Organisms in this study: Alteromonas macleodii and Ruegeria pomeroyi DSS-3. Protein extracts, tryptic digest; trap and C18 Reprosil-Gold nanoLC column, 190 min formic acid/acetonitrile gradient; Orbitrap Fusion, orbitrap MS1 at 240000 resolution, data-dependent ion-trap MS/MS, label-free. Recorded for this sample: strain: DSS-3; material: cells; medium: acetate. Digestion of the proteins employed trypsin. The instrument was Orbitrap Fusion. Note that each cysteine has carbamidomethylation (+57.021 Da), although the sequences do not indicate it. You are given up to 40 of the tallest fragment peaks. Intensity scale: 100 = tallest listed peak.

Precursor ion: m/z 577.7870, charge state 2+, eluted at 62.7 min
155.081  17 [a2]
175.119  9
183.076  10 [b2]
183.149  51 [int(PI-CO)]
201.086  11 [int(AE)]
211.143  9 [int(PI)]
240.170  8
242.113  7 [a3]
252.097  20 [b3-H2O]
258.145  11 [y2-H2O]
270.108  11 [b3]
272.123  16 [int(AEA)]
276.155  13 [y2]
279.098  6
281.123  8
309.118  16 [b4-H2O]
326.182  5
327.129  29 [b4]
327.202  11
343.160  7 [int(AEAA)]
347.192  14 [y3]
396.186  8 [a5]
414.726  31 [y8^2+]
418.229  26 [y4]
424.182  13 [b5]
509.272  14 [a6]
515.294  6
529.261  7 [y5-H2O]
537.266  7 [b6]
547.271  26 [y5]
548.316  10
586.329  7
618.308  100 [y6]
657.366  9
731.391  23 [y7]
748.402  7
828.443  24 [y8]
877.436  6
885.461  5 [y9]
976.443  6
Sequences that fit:
1. [Gln->pyro-Glu]-QASGPIAEAAEK (0.99)
Calculated mass: 1153.5615 Da; Precursor mass error: -1.8 ppm; Bond coverage: 9 of 11; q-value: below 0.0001; Protein match: Small ribosomal subunit protein uS2 (rpsB, Q5LRZ4); Protein positions: 77-88; Order not fixed by the main ion series: Q1-A2, E11-K12
Likely also present: AAHAPQGLDDVAATAPAR (3+), giving y1 175.119, y5 515.294, y6 586.329, y7 657.366, b10 976.443